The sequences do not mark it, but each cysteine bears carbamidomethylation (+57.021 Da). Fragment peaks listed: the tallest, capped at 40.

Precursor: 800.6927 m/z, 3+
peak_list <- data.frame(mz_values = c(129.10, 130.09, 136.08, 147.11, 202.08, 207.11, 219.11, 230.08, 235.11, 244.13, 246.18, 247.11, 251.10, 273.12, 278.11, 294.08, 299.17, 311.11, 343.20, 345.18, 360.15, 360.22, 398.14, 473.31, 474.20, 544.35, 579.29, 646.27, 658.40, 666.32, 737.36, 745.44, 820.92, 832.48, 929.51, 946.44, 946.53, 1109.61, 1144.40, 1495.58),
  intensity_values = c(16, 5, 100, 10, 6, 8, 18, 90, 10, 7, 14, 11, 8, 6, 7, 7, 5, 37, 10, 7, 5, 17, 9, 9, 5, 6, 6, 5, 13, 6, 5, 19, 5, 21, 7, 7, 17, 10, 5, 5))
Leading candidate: YM[Oxidation]SFTDKSAEDYNSSNALNVK
Chance of being right: 90%
Modified residues: oxidation on M2
Chemical formula: C102H154N26O39S
Monoisotopic mass: 2399.0587 Da
Intensity explained: 56%
Bonds covered: 8 of 20
Species: Homo sapiens
Precursor neutral mass: 2399.056 Da
Order taken from the database: Y1-M2, F4-S15
Annotated peaks: y1 at 147.11, y2 at 246.18, y3 at 360.22, y4 at 473.31, y5 at 544.35, y6 at 658.40, b2 at 311.11, b3 at 398.14, y1-18 at 129.10, y1-17 at 130.09, y3-17 at 343.20, b2-64 at 247.11, internal-NS at 202.08, internal-SF-28 at 207.11, internal-SF at 235.11, internal-DK at 244.13, internal-SNA at 273.12, internal-YN at 278.11, internal-NAL at 299.17, internal-TDK at 345.18, internal-SSNA at 360.15, imm Y at 136.08

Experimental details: The material is from Homo sapiens. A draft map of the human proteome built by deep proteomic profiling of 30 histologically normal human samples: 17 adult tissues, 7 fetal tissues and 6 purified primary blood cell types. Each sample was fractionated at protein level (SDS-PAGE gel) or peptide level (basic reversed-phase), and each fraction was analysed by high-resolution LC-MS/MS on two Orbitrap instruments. Sample details: clinical group: histologically normal; time: adult; material: frontal cortex; extract: basic reversed-phase peptide fractionation; method: basic reversed-phase fractionation, LTQ Orbitrap Elite; fraction: 18. Enzymatic digestion was performed using trypsin. Fragmentation type: HCD.